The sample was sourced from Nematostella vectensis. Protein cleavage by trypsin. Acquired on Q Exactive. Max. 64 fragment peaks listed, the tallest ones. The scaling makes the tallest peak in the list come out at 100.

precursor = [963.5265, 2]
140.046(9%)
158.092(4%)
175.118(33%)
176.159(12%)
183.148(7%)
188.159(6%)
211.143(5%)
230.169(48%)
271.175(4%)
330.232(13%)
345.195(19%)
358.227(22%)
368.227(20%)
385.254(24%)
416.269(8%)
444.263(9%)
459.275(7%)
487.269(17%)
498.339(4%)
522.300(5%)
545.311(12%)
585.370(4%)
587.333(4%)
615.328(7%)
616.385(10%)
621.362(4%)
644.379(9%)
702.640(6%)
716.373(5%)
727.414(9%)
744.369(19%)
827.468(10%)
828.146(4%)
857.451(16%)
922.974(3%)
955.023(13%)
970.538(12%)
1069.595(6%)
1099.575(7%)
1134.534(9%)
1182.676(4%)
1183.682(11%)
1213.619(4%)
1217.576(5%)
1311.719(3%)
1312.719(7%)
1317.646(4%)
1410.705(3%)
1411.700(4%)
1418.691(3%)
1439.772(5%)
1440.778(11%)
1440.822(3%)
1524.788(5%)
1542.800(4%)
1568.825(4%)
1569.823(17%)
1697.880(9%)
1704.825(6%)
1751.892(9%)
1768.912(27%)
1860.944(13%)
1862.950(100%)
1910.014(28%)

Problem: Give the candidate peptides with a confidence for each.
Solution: {"(+229.16)-QEQELLENQSIPLR": 0.99}

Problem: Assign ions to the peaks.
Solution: 158.092 y1-NH3, 175.118 y1, 230.169 whole tag, 271.175 y2-NH3, 330.232 a1, 358.227 b1, 368.227 y3-NH3, 385.254 y3, 459.275 a2, 487.269 b2, 498.339 y4, 585.370 y5, 587.333 a3, 615.328 b3, 716.373 a4, 744.369 b4, 827.468 y7, 857.451 b5, 970.538 b6, 1069.595 y9, 1099.575 b7, 1182.676 y10, 1213.619 b8, 1311.719 y11, 1410.705 b10-H2O, 1411.700 b10-H2O M+1, 1439.772 y12, 1568.825 y13

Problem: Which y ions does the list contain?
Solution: y1, y3, y4, y5, y7, y9, y10, y11, y12 and y13.